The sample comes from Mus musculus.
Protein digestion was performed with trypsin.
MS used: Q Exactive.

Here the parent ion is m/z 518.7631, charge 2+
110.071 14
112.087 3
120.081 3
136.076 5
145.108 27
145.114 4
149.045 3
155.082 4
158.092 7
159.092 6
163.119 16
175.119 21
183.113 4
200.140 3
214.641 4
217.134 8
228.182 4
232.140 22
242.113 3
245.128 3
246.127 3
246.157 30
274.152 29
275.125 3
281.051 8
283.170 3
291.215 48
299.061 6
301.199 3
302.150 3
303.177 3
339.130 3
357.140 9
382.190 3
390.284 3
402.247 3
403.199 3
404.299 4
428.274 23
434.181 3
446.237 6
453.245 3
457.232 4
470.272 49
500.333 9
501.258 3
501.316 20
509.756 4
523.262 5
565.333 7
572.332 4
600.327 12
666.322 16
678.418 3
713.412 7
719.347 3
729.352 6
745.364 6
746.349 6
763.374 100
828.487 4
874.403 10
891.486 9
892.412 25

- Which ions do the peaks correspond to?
  - 175.119: y1 +R
- 232.140: y2 +G
- 666.322: y6
- 763.374: y7 +P
- 382.190: y7++
- 274.152: b1 +[iTRAQ4plex]-E
- 158.092: y1-NH3
- 745.364: y7-H2O
- 746.349: y7-NH3
- 246.157: a1
- 509.756: parent-H2O++
- 302.150: internal PFG
- 403.199: internal PFGT
- 112.087: imm R-NH3
- 120.081: imm F
- 145.108: whole tag

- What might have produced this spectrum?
  [iTRAQ4plex]-EPFGTEGR (confidence 0.90)

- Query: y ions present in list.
  y1, y2, y6 and y7.